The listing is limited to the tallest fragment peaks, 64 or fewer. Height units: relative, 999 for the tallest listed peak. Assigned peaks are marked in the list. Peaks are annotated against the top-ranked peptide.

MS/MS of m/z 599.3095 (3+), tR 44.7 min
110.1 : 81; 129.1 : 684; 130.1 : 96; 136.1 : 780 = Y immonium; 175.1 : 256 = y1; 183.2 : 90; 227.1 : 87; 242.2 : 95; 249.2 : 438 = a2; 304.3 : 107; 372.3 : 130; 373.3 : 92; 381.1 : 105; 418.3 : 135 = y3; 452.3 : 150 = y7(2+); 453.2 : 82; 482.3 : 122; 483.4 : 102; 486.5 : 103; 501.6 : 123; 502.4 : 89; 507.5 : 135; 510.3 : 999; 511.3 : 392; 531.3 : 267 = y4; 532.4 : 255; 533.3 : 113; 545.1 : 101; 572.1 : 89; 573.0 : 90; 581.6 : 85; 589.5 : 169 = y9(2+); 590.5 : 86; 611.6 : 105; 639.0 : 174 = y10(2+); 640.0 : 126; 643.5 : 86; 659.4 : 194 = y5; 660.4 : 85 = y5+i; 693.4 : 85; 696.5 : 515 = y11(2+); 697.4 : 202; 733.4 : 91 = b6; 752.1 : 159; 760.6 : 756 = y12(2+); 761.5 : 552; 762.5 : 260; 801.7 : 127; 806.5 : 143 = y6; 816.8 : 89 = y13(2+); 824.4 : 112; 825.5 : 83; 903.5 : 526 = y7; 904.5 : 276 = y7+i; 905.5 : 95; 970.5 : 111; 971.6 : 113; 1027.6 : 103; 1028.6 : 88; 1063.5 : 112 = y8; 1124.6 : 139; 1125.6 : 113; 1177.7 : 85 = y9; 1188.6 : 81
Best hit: YLKDVNC(+57.02)PFKIQDR (0.99)
Mods: carbamidomethylation on C7
Elemental formula: C80H126N22O23S
Calculated monoisotopic mass: 1794.9087 Da
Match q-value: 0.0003

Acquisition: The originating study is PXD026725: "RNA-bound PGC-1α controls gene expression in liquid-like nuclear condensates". The sample was obtained from Mus musculus. Protease used: trypsin. Fragment masses are of low resolution, good to about 0.5 m/z.